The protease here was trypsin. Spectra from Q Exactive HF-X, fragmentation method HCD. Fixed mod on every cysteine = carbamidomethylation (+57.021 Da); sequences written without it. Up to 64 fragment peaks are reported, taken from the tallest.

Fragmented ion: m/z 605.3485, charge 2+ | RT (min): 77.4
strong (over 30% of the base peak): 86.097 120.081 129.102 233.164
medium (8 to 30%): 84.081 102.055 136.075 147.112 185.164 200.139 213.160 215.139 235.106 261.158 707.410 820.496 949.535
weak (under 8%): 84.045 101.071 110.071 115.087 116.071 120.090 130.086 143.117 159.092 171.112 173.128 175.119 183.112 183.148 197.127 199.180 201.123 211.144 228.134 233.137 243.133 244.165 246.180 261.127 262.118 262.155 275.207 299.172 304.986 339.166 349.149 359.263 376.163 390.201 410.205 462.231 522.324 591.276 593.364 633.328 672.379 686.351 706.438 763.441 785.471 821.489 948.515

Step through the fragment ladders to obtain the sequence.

The precursor ion at m/z 605.3485 carries charge 2+, so its neutral mass is 1208.682 Da.

y series read C-terminus first; origin at water plus a proton (19.018):
y1 147.112: +128.094 = K
y2 246.180: +99.068 = V
y3 359.263: +113.083 = L/I
y4 522.324: +163.061 = Y
y5 593.364: +71.040 = A
y6 707.410: +114.046 = N
y7 820.496: +113.086 = L/I
y8 949.535: +129.039 = E
How far from the last y ion to MH+? 260.15 = tentatively F + L/I, order unknown

b series, reading in from the N-terminus, initial value a proton (1.007):
b2 261.158: +260.151 = tentatively F + L/I, order unknown
b3 390.201: +129.043 = E

So far the sequence reads (260.151 Da)ELNAYLVK, with masses in place of the unread parts. Mass does not tell L from I, so L stands for either.

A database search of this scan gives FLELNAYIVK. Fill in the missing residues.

- FL: calculated 260.152, observed 260.151
The peptide's calculated mass is 1208.681 Da.

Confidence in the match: secure
Identified fragments: 84.045 -> immonium E-18, 84.081 -> immonium K-17, 86.097 -> immonium L/I, 102.055 -> immonium E, 120.081 -> immonium F, 129.102 -> y1-18, 130.086 -> y1-17, 136.075 -> immonium Y, 147.112 -> y1, 185.164 -> IV-28 internal, 200.139 -> LN-28 internal, 213.160 -> IV internal, 215.139 -> LE-28 internal, 228.134 -> LN internal, 233.164 -> a2, 235.106 -> AY internal, 243.133 -> LE internal, 246.180 -> y2, 261.158 -> b2, 299.172 -> LNA internal, 349.149 -> NAY internal, 359.263 -> y3, 390.201 -> b3, 462.231 -> LNAY internal, 522.324 -> y4, 593.364 -> y5, 707.410 -> y6, 820.496 -> y7, 949.535 -> y8